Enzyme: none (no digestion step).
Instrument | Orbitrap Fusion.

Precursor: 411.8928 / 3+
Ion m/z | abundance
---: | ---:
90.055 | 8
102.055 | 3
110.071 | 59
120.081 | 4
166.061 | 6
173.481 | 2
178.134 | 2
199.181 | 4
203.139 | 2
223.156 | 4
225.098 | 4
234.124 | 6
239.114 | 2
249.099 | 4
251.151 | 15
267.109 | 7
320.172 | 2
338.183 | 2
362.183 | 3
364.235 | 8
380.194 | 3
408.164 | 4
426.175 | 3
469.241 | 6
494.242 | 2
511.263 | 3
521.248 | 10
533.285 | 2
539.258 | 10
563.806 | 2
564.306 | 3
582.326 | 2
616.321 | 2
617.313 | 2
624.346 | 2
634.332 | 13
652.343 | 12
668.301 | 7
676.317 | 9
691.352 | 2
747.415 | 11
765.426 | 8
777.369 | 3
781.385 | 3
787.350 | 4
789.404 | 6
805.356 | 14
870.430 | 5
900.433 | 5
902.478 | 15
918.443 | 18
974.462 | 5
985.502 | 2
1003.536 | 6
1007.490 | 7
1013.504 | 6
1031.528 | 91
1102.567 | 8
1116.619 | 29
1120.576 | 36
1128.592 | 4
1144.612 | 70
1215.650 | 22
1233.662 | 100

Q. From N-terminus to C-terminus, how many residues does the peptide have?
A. Number of residues: 11.

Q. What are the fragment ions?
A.
* 90.055 = y(1)
* 203.139 = y(2)
* 469.241 = y(4)
* 582.326 = y(5)
* 870.430 = y(8)
* 1007.490 = y(9)
* 1120.576 = y(10)
* 364.235 = b(3)
* 652.343 = b(6)
* 765.426 = b(7)
* 902.478 = b(8)
* 1031.528 = b(9)
* 1144.612 = b(10)
* 1102.567 = y(10)-H2O
* 634.332 = b(6)-H2O
* 747.415 = b(7)-H2O
* 563.806 = b(10)-H2O^2
* 199.181 = a(2)
* 624.346 = a(6)
* 1003.536 = a(9)
* 1116.619 = a(10)
* 1233.662 = prec
* 223.156 = int(LH-CO)
* 225.098 = int(HS)
* 239.114 = int(HE-CO)
* 249.099 = int(HE-H2O)
* 251.151 = int(LH)
* 267.109 = int(HE)
* 320.172 = int(LHS-H2O)
* 338.183 = int(LHS)
* 362.183 = int(IHE-H2O)
* 380.194 = int(IHE)
* 426.175 = int(HSNS)
* 102.055 = imm E
* 110.071 = imm H

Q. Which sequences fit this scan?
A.
1) ILHSNSIHELA (confident, 99%)

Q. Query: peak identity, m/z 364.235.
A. The ion b(3) accounts for m/z 364.235: the first 3 residues (ILH), charge 1+.